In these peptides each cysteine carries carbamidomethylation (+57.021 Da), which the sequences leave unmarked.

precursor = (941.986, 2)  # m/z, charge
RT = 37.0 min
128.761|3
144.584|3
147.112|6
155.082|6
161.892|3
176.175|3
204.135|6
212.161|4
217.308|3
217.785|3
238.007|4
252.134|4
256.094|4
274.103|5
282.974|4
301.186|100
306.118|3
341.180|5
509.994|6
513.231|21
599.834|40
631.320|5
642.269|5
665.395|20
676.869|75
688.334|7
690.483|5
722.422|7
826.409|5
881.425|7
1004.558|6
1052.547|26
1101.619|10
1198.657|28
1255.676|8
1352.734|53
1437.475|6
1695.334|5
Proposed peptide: Q[Deamidated]GSLGSPGPPGPQGPPGLPGK
Probability correct: 0.99
Molecular formula: C83H131N23O27; Explained intensity: 78%; Species: Homo sapiens; Measured neutral mass: 1881.957 Da
Explained peaks: y1 = 147.11 | int. PG = 155.08 | y2 = 204.14 | int. PGP = 252.13 | b3-H2O = 256.09 | b3 = 274.10 | y3 = 301.19 | b6-H2O = 513.23 | y13²⁺ = 599.83 | y7 = 665.40 | y15²⁺ = 676.87 | y8 = 722.42 | y11 = 1004.56 | y12 = 1101.62 | y13 = 1198.66 | y14 = 1255.68 | y15 = 1352.73

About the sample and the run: The biological source of the sample is Homo sapiens. The data were collected using HCD fragmentation.